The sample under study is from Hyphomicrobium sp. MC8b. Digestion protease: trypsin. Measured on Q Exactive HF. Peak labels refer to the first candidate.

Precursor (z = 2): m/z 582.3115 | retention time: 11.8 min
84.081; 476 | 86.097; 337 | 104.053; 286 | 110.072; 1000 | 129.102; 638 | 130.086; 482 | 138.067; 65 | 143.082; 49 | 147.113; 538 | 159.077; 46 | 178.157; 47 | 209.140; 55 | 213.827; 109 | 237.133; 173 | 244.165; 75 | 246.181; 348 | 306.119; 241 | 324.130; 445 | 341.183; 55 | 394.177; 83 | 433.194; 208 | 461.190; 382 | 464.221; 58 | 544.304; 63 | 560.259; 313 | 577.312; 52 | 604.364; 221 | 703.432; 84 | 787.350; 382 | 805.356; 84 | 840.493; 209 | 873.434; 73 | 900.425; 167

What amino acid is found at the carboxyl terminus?
Lysine (K)

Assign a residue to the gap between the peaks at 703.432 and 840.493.
The distance between the peaks is 137.061, which fits the residue mass of histidine (H), 137.059.

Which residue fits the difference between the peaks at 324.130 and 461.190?
Observed 137.060, residue mass 137.059, matched to histidine (H).

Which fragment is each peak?
m/z 147.113: y(1)
m/z 246.181: y(2)
m/z 604.364: y(6)
m/z 703.432: y(7)
m/z 840.493: y(8)
m/z 324.130: b(3)
m/z 461.190: b(4)
m/z 560.259: b(5)
m/z 805.356: b(8)
m/z 129.102: y(1)-H2O
m/z 130.086: y(1)-NH3
m/z 306.119: b(3)-H2O
m/z 787.350: b(8)-H2O
m/z 394.177: b(8)-H2O(2+)
m/z 900.425: b(9)-H2O
m/z 159.077: a(2)
m/z 433.194: a(4)
m/z 209.140: int. HV-CO
m/z 237.133: int. HV
m/z 84.081: immonium K-NH3
m/z 86.097: immonium L/I
m/z 110.072: immonium H

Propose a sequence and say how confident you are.
* DAHHVTGSIVK (secure, 99%)

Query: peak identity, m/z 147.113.
That's y(1) at m/z 147.113, in other words the last residue (K), charge 1+.